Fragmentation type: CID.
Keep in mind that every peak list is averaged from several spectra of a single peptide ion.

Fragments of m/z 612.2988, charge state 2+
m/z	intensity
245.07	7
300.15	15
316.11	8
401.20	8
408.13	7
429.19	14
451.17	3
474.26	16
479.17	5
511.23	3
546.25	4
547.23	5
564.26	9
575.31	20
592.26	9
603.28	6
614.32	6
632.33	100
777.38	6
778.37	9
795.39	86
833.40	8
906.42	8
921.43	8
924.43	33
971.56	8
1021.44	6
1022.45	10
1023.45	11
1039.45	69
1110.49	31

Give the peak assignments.
474.26 is y4; 575.31 is y5; 632.33 is y6; 795.39 is y7; 924.43 is y8; 1039.45 is y9; 1110.49 is y10; 300.15 is b3; 429.19 is b4; 592.26 is b5; 614.32 is y6-H2O; 777.38 is y7-H2O; 906.42 is y8-H2O; 1021.44 is y9-H2O; 511.23 is y9-H2O++; 547.23 is y10-NH3++; 401.20 is a4; 564.26 is a5; 603.28 is parent-H2O++; 245.07 is internal-DE; 316.11 is internal-ADE; 408.13 is internal-DEY; 451.17 is internal-EYGT; 479.17 is internal-ADEY

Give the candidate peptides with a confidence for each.
LADEYGTGELR
Conf.: near certain